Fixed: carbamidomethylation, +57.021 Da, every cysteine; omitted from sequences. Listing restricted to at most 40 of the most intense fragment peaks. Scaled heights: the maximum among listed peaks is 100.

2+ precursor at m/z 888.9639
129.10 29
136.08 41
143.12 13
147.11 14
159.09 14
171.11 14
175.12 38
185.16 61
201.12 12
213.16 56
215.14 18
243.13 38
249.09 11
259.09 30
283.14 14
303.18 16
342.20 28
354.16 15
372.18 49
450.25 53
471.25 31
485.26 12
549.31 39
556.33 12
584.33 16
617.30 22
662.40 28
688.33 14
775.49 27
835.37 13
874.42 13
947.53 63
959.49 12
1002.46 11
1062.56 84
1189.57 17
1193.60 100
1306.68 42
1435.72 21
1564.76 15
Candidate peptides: {"VLEELMDGDIIVFQR": "confident, 99%"}
Mass error: +0.3 ppm | Matched intensity: 77% | Cleavages seen: 12 of 14 | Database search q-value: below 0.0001 | Order not fixed by the main ion series: V1-L2, G8-D9
Peak identities:
m/z 175.12: y1
m/z 185.16: a2
m/z 213.16: b2
m/z 215.14: int. LE-CO
m/z 243.13: int. LE
m/z 259.09: int. EE
m/z 303.18: y2
m/z 342.20: b3
m/z 354.16: int. LEE-H2O
m/z 372.18: int. LEE
m/z 450.25: y3
m/z 471.25: b4
m/z 485.26: int. LEEL
m/z 549.31: y4
m/z 556.33: a5
m/z 584.33: b5
m/z 662.40: y5
m/z 775.49: y6
m/z 947.53: y8
m/z 1062.56: y9
m/z 1193.60: y10
m/z 1306.68: y11
m/z 1435.72: y12
m/z 1564.76: y13

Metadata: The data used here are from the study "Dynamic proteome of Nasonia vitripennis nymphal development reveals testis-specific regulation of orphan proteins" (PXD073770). Species: Nasonia vitripennis. Enzyme used for proteolysis: trypsin. Acquisition was done on Q Exactive HF.